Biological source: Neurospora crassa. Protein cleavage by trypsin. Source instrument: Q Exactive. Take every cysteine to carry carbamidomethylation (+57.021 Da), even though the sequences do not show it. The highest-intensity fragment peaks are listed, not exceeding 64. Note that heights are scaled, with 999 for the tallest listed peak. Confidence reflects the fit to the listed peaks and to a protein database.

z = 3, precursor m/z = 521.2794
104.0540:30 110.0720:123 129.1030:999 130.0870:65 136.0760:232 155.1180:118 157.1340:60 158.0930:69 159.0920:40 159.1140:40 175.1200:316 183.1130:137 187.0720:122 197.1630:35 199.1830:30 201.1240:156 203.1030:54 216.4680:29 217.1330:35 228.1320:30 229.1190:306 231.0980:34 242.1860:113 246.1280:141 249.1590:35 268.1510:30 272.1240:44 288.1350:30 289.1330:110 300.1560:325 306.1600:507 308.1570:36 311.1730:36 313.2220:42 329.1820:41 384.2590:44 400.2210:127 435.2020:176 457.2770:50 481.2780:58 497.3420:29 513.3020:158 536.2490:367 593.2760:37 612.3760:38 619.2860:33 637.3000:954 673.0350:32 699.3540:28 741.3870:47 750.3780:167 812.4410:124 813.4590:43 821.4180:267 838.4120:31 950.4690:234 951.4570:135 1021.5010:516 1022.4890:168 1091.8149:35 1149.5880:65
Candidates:
#1 IDALKAEAITTEMR | 99%
PTMs: none
Theoretical neutral mass: 1560.8181 Da
Intensity explained: 64%
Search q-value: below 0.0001
Organism: Neurospora crassa
Measured neutral mass: 1560.816 Da
Identified fragments: imm. M 104.0540, y1-NH3 158.0930, y1 175.1200, int(DA) 187.0720, a2 201.1240, int(TT) 203.1030, b2 229.1190, int(TE) 231.0980, int(LK) 242.1860, int(AEA) 272.1240, y2-NH3 289.1330, b3 300.1560, y2 306.1600, int(KAE-H2O) 311.1730, int(ALK) 313.2220, int(KAE) 329.1820, int(ALKA) 384.2590, int(KAEA) 400.2210, y3 435.2020, y4 536.2490, b6 612.3760, y5-H2O 619.2860, y5 637.3000, y6 750.3780, b8 812.4410, y7 821.4180, y8 950.4690, y9 1021.5010, y10 1149.5880